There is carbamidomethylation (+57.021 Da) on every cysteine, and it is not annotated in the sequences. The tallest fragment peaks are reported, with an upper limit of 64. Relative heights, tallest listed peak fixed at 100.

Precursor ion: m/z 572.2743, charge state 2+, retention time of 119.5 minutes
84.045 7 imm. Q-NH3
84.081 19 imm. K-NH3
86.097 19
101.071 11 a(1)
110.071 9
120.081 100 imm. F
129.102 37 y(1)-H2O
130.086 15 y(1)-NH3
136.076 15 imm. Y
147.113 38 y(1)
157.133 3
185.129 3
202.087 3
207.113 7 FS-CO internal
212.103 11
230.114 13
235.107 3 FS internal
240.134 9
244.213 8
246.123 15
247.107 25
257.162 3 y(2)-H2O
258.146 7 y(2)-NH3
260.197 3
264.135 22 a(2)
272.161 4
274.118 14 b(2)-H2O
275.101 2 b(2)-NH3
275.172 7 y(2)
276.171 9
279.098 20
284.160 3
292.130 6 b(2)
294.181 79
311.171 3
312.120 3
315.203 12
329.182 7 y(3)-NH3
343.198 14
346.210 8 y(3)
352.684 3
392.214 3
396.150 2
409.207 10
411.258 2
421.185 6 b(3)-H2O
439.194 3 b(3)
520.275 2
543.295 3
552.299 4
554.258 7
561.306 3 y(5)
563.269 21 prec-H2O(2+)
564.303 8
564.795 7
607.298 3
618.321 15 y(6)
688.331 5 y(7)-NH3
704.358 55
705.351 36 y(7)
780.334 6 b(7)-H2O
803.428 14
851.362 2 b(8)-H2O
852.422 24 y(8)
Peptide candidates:
* QYFSGTNAQK (0.99)
Modified residues: none; Formula: C50H74N14O17; Explained intensity: 54%; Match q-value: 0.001; Species: Helicobacter pylori; Precursor neutral mass: 1142.534 Da; Residues the ladder does not order: Q1-Y2, T6-N7

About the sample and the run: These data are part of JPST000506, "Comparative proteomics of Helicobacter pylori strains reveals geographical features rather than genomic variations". Recorded for this sample: organism: Helicobacter pylori. Digestion of the proteins employed trypsin.